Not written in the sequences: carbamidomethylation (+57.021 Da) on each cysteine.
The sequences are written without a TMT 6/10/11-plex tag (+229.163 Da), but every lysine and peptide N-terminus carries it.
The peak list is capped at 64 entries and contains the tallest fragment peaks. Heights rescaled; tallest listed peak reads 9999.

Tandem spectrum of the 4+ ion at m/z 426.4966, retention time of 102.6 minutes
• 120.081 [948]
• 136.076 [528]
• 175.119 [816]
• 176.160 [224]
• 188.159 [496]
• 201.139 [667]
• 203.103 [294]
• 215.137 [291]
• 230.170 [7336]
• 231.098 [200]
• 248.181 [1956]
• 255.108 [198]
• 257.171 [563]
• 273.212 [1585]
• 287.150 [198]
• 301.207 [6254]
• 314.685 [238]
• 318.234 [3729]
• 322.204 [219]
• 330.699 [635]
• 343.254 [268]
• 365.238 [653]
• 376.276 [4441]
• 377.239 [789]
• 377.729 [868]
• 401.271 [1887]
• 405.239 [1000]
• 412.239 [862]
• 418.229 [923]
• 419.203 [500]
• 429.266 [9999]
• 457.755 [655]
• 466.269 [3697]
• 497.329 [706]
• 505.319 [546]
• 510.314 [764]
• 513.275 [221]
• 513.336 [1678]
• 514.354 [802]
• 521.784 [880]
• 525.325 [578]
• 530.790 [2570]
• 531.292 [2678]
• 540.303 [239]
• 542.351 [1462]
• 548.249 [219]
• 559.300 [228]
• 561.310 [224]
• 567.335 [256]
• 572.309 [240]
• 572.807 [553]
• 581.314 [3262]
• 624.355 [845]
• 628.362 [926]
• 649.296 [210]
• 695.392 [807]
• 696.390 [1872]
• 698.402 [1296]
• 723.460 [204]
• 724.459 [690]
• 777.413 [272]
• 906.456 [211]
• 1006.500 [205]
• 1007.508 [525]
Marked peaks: y1 = 376.28 | y2 = 513.34 | y2^2 = 257.17 | y3 = 628.36 | y3^2 = 314.69 | y5^2 = 466.27 | y6^2 = 530.79 | y7^2 = 581.31 | b1 = 301.21 | b2 = 429.27 | b3 = 542.35 | y5-17^2 = 457.76 | y6-18^2 = 521.78 | y7-18^2 = 572.31 | y7-17^2 = 572.81 | b2-17 = 412.24 | b3-17 = 525.33 | a1 = 273.21 | a2 = 401.27 | a3 = 514.35 | internal TE-28 = 203.10 | internal TE = 231.10 | internal FRD = 419.20 | internal EFRD = 548.25 | imm. F = 120.08 | whole tag = 230.17 | y6^2 iso1 = 531.29
Proposed peptide: AQLTEFRDHK
Posterior probability: 0.99
Other possibilities: n/a
Mods: only the fixed ones
Molecular formula: C70[13C]8H125N19[15N]2O21
Calculated mass: 1701.9568 Da
Explained intensity: 69%
Protein match: Origin recognition complex subunit 2 (ORC2, Q13416)
Neutral mass: 1701.957 Da
Stretches of unproven order: F6-R7

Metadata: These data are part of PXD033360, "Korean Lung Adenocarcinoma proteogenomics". Organism: Homo sapiens. The sample: material: lung tissue; clinical group: never-smoker lung adenocarcinoma without EGFR or ALK alteration; extract: tryptic peptides, high-pH reversed-phase fraction, global proteome; fraction: 21. Peptides were generated by digestion with trypsin. The spectra come from Q Exactive, and fragmentation was by HCD.